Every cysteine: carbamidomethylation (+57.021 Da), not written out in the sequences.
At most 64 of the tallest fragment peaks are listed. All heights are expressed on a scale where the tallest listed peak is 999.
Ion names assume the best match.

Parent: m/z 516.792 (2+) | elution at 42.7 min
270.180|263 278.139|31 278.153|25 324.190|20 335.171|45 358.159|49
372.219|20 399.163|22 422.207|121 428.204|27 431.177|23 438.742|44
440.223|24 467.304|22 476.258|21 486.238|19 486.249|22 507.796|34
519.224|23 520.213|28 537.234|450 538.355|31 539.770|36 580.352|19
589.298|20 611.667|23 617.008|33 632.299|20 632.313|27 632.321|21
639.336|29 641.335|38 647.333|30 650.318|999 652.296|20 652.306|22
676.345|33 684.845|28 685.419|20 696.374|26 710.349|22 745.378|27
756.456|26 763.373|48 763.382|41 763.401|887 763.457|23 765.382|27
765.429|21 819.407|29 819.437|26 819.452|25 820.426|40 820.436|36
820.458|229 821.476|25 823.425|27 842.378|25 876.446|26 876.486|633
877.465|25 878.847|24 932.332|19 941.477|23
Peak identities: 278.153: y2; 335.171: y3; 422.207: y4; 537.234: y5; 650.318: y6; 763.401: y7; 876.486: y8; 438.742: y8²⁺; 270.180: b3; 519.224: y5-H2O; 632.313: y6-H2O
Suggested sequence: GVLLIDSGMK - 99%
PTMs: none | Chemical formula: C45H81N11O14S | Calculated mass: 1031.5685 Da | Matched intensity: 68% | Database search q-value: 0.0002 | Neutral mass: 1031.569 Da

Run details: Biological source: Candidatus Lokiarchaeum ossiferum. The sample: material: formaldehyde-crosslinked cell lysate; treatment: IgG beads (control); extract: immunoprecipitation, on-bead digest. Cleavage enzyme: trypsin. Tandem mass spectra were obtained on timsTOF HT.